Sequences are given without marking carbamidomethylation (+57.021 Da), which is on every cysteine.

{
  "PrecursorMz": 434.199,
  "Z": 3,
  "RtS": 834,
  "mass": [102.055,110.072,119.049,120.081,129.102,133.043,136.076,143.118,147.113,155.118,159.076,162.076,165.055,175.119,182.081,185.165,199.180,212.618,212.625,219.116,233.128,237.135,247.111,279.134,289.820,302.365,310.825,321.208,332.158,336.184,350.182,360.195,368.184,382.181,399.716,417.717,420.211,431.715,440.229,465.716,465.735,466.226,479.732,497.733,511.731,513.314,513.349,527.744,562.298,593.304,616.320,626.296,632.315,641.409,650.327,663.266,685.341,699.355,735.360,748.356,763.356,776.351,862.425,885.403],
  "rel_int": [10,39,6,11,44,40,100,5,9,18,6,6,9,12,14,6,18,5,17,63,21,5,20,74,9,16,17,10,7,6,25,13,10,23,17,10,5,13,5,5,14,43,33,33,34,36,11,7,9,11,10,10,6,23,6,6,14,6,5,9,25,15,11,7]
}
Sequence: M[Oxidation]VIEHHVCPY (prob. 99%)
Theoretical neutral mass: 1299.5740 Da | Cleavages seen: 7 of 9 | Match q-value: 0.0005 | Observed mass: 1299.575 Da | Stretches of unproven order: M1-V2, E4-H5
Peak labels:
m/z 136.08: immonium Y
m/z 279.13: y2
m/z 219.12: a2
m/z 133.04: immonium C(cam)
m/z 110.07: immonium H
m/z 511.73: b8^2
m/z 763.36: b6
m/z 382.18: b6^2
m/z 247.11: b2
m/z 182.08: y1
m/z 431.72: b7^2
m/z 360.20: b3
m/z 862.43: b7
m/z 102.06: immonium E
m/z 626.30: b5
m/z 562.30: b5-CH4SO
m/z 527.74: y8^2
m/z 699.36: b6-CH4SO
m/z 735.36: a6

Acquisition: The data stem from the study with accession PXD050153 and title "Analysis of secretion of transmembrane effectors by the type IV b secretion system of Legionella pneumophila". The sample material stems from Legionella pneumophila. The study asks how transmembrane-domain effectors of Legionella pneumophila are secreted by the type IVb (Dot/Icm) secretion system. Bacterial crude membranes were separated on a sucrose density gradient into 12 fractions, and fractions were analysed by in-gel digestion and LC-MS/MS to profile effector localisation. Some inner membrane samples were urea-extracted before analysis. The protein sample was treated with trypsin for digestion. Fragmentation: HCD; instrument: Q Exactive.